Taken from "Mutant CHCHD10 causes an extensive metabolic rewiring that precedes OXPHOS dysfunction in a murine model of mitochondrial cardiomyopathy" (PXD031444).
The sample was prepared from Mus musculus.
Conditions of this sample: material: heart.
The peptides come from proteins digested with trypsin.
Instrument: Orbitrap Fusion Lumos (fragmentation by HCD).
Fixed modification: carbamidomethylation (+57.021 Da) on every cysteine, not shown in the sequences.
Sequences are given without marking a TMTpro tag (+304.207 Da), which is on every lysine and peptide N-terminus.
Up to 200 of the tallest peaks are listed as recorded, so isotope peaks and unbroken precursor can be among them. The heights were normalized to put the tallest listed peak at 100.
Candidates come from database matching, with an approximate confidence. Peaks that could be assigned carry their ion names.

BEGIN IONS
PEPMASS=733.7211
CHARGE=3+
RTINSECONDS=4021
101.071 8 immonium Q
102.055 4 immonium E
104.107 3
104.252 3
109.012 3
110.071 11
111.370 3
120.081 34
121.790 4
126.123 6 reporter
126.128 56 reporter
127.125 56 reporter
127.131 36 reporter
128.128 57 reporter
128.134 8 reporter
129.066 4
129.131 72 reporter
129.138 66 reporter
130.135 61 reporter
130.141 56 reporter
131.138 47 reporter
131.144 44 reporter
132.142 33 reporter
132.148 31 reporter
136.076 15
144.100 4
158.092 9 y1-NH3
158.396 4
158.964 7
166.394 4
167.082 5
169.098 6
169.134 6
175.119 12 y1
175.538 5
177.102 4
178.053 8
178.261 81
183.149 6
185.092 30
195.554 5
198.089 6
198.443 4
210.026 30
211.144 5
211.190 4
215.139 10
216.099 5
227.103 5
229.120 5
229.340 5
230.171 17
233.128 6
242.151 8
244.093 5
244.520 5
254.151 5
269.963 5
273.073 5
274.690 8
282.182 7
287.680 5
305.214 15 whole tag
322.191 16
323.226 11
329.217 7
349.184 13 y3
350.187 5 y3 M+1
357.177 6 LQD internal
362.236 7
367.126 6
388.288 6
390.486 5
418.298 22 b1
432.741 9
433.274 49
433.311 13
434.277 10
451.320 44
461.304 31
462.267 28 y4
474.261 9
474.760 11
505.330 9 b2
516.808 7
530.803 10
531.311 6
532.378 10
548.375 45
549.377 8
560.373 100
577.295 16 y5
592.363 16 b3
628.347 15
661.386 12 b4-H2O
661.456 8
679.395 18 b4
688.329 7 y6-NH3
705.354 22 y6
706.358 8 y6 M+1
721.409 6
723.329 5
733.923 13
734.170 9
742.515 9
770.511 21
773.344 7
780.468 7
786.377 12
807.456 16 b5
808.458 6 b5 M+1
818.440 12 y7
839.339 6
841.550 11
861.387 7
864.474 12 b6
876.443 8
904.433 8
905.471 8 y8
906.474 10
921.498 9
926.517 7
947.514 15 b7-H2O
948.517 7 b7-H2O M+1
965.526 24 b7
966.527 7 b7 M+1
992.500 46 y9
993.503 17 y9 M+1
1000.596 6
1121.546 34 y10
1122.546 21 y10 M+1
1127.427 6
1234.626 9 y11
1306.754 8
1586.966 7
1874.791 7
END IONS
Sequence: LSSSQGTIESSLQDISSR, 99%
Modifications: only the fixed ones; Molecular formula: C84[13C]7H156N24[15N]2O36; Theoretical neutral mass: 2198.1351 Da; Error: +2.9 ppm; From protein: Serine/threonine-protein kinase TBK1 (Tbk1, Q9WUN2); Measured neutral mass: 2198.141 Da; Order not shown by the fragments: none